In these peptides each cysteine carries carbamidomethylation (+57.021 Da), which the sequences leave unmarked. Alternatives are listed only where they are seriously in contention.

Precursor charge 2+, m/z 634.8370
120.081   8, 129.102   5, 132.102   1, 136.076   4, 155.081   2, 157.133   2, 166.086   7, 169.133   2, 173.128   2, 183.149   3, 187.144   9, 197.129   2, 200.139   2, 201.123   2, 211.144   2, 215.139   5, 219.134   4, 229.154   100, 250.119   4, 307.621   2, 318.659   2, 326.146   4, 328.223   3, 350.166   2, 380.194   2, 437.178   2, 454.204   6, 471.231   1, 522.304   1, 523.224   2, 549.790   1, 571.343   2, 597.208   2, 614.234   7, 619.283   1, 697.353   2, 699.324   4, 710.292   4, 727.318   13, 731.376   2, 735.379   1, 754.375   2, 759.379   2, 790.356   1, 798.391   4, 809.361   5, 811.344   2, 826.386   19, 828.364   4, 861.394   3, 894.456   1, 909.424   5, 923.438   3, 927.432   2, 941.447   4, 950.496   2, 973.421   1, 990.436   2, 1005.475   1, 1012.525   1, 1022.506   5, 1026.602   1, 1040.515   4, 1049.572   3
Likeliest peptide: TLPGGNQCIVPI (probable, 85%); something else (unlikely, 15%)
Modifications: only the fixed ones | Monoisotopic mass: 1267.6595 Da | Explained intensity: 53% | Observed mass: 1267.659 Da | Cleavage: one end was not made by the enzyme
Annotated peaks: {"y(1)": 132.10, "internal PG": 155.08, "a(2)": 187.14, "b(2)-H2O": 197.13, "y(2)-H2O": 211.14, "b(2)": 215.14, "y(2)": 229.15, "internal PGGN": 326.15, "y(3)": 328.22, "internal PGGNQ": 454.20, "internal PGGNQC": 614.23, "b(8)-NH3": 811.34, "b(8)": 828.36, "b(9)-H2O": 923.44, "b(9)": 941.45, "a(10)": 1012.53, "b(10)-H2O": 1022.51, "b(10)": 1040.52}

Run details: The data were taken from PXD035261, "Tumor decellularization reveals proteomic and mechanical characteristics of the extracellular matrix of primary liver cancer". Sampled organism(s): Homo sapiens. For digestion, trypsin was used. Acquisition details: instrument Orbitrap Fusion Lumos, fragmentation HCD.